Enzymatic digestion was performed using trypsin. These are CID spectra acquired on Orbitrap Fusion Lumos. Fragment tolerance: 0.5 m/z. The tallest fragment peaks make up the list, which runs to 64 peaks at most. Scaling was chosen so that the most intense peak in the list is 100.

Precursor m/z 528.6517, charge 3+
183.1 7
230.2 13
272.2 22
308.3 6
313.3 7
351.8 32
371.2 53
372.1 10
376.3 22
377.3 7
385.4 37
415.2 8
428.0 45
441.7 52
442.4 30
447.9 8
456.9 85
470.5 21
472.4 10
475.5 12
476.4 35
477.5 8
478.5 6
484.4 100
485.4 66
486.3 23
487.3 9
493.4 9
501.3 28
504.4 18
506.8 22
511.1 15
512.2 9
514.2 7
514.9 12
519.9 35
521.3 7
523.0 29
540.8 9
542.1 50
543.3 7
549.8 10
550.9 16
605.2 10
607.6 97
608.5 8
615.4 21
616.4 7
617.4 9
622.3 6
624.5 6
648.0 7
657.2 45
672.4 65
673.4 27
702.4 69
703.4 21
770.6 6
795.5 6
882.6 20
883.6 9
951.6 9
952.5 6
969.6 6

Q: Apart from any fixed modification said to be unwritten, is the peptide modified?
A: Yes. Present: a TMT 6/10/11-plex tag on the N-terminus.

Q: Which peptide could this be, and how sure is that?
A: (tmt)-SLIEPISMIVPR
Conf.: high, 99%
Not ruled out: none

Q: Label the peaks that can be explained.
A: y2 (272.2), y5^2 (308.3), y6^2 (351.8), y3 (371.2), y3 M+1 (372.1), b6^2 (441.7), y8-H2O^2 (447.9), y8^2 (456.9), b7-H2O^2 (476.4), y4 (484.4), y9^2 (521.3), prec-H2O^3 (523.0), b8-H2O^2 (542.1), b3 (543.3), b8^2 (550.9), b9^2 (607.6), y5 (615.4), y5 M+1 (616.4), b10-H2O^2 (648.0), b10^2 (657.2), b4 (672.4), b4 M+1 (673.4), y6 (702.4), y6 M+1 (703.4), b6 (882.6), b6 M+1 (883.6), b7-H2O (951.6), b7-H2O M+1 (952.5), b7 (969.6)

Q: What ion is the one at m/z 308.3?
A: m/z 308.3, ion y5^2, the last 5 residues (MIVPR), charge 2+.

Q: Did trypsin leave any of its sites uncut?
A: None were missed.

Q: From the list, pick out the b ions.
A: b3, b4, b6, b7, b8, b9 and b10.

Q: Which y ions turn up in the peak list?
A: y2, y3, y4, y5, y6, y8 and y9.